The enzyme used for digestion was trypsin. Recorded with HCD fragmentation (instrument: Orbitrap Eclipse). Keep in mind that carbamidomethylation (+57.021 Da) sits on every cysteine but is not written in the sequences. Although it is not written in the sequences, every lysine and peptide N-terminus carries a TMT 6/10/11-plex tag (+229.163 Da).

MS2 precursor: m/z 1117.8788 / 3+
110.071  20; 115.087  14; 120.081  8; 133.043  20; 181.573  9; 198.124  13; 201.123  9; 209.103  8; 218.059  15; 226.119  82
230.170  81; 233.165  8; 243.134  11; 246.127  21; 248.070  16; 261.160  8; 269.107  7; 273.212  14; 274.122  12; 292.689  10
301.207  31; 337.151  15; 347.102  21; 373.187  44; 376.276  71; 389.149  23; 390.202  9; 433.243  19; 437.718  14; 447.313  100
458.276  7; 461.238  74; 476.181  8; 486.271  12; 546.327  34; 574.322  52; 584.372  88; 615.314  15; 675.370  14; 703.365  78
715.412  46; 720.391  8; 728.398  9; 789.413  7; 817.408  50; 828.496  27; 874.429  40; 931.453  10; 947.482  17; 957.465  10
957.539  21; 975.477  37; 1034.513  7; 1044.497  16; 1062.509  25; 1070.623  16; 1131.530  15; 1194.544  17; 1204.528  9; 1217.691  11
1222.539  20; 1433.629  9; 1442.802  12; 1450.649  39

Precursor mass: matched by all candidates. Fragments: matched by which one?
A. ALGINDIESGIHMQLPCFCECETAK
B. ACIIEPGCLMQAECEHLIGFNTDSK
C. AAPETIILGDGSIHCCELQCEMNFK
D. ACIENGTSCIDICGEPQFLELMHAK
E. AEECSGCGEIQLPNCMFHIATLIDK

D

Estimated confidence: 0.99
Peak labels:
y2+: 447.313
y3+: 584.372
int(PQ): 226.119
tag ion: 230.170
b4+: 703.365
b2+: 461.238
y1+: 376.276
b3+: 574.322
b5+: 817.408
y4+: 715.412
int(PQF): 373.187
b6+: 874.429
b11+: 1450.649
b7+: 975.477
a3+: 546.327
b1+: 301.207
y5+: 828.496
b8+: 1062.509
int(CID): 389.149
y6+: 957.539
int(CI-CO): 246.127
int(CGE): 347.102
b9+: 1222.539
immonium H: 110.071
immonium C(cam): 133.043
a2+: 433.243
a9+: 1194.544
a7+: 947.482
y7+: 1070.623
int(SC): 248.070
b8-H2O+: 1044.497
int(PQFLE): 615.314
int(CG): 218.059
a4+: 675.370
a1+: 273.212
int(PQ-CO): 198.124
y10+: 1442.802
int(CI): 274.122
int(PQFL): 486.271
int(IE): 243.134
y8+: 1217.691
b7-H2O+: 957.465
y3++: 292.689
int(FLE): 390.202
b11-NH3+: 1433.629
int(PQFLEL): 728.398
b9-H2O+: 1204.528
immonium F: 120.081
int(SCID): 476.181
int(FL-CO): 233.165
int(FL): 261.160
int(HA): 209.103
a8+: 1034.513
a5+: 789.413
int(MH): 269.107